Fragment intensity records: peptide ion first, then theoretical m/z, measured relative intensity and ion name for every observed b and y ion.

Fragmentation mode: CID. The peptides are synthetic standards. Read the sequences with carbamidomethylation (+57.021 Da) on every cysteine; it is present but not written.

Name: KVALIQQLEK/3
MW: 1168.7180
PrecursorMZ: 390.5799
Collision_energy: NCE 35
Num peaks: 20
147.113 18 y1
228.171 2 b2
259.153 7 y4++
263.192 19 b5++
276.155 16 y2
299.208 5 b3
323.182 32 y5++
327.221 54 b6++
379.724 18 y6++
412.292 100 b4
436.266 4 y7++
447.792 12 b8++
471.785 4 y8++
512.313 34 b9++
517.298 76 y4
521.319 5 y9++
525.376 59 b5
645.357 60 y5
653.434 6 b6
781.493 2 b7

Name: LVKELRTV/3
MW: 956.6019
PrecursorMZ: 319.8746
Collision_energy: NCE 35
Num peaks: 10
213.160 8 b2
219.134 1 y2
235.652 2 b4++
370.245 3 b6++
373.232 80 y6++
375.235 5 y3
420.769 4 b7++
422.766 100 y7++
488.319 3 y4
617.362 6 y5

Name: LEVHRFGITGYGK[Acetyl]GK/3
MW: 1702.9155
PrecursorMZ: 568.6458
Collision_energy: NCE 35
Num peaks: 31
243.134 14 b2
318.185 2 b5++
342.202 4 b3
374.240 1 y3
376.701 4 y7++
391.719 3 b6++
420.230 6 b7++
431.261 9 y4
461.753 1 y9++
476.772 21 b8++
479.261 3 b4
527.296 13 b9++
535.287 1 y10++
555.806 5 b10++
594.325 7 y5
613.338 19 y11++
635.362 2 b5
637.338 5 b11++
651.346 19 y6
665.849 2 b12++
681.867 58 y12++
731.402 100 y13++
750.902 5 b13++
752.394 22 y7
779.412 4 b14++
795.923 15 y14++
839.452 3 b7
865.478 2 y8
922.499 3 y9
952.536 5 b8
1069.568 2 y10

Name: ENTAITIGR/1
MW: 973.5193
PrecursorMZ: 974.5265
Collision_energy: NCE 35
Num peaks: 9
345.224 6 y3
416.178 5 b4
446.272 7 y4
529.262 4 b5
559.356 9 y5
630.393 17 y6
731.441 10 y7
743.393 3 b7
845.484 100 y8

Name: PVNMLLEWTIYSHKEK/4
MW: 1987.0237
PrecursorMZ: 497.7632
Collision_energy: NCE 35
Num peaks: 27
264.473 3 y6+++
311.171 7 b3
314.674 1 y5++
335.850 2 y8+++
396.206 7 y6++
397.877 21 y9+++
404.250 1 y3
440.891 15 y10+++
442.212 27 b4
452.748 16 y7++
478.586 49 y11+++
503.272 4 y8++
516.280 2 y12+++
541.309 1 y4
555.296 43 b5
559.961 1 y13+++
596.311 90 y9++
597.975 4 y14+++
614.647 10 b15+++
628.341 2 y5
660.833 100 y10++
668.380 19 b6
717.375 77 y11++
773.917 2 y12++
791.405 4 y6
792.898 2 b13++
797.423 11 b7

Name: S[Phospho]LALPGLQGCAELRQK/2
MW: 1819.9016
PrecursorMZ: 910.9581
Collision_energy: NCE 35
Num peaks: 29
281.090 2 b2
352.127 9 b3
431.272 4 y3
544.357 8 y4
545.277 5 y9++
601.819 3 y10++
619.285 3 b6
630.330 5 y11++
673.399 5 y5
678.856 100 y12++
732.369 5 b7
735.398 50 y13++
744.436 5 y6
770.917 43 y14++
773.876 5 b14++
827.459 20 y15++
837.905 6 b15++
860.428 5 b8
961.488 12 y8
1089.547 9 y9
1148.517 1 b11
1202.631 3 y10
1259.652 3 y11
1277.560 2 b12
1356.705 24 y12
1390.644 2 b13
1469.789 3 y13
1546.745 2 b14
1674.803 2 b15

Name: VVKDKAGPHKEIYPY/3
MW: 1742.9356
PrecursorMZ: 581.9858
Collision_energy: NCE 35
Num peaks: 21
199.144 2 b2
279.134 24 y2
398.240 2 b8++
442.266 6 b4
466.769 3 b9++
475.243 17 y7++
523.769 34 y8++
530.817 3 b10++
552.280 3 y9++
555.281 7 y4
570.361 9 b5
651.846 13 y11++
684.324 7 y5
698.420 2 b7
709.359 10 y12++
733.412 100 b13++
773.407 51 y13++
795.472 1 b8
822.941 5 y14++
932.531 2 b9
949.478 5 y7

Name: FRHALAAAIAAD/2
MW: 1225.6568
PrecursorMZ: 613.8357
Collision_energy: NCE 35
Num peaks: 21
276.119 3 y3
384.219 4 b7++
389.203 3 y4
419.738 26 b8++
441.236 2 b3
460.240 2 y5
462.251 5 y10++
476.280 39 b9++
512.273 84 b4
531.277 3 y6
540.301 1 y11++
547.317 100 b11++
602.314 2 y7
625.357 5 b5
696.394 6 b6
715.398 1 y8
767.431 7 b7
838.468 13 b8
923.495 2 y10
951.552 16 b9
1022.589 3 b10

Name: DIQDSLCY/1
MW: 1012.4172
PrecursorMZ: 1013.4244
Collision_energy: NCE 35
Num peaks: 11
342.112 5 y2
357.177 7 b3
455.196 3 y3
472.204 6 b4
542.228 6 y4
559.236 15 b5
657.255 7 y5
672.320 50 b6
785.313 19 y6
832.351 100 b7
898.398 1 y7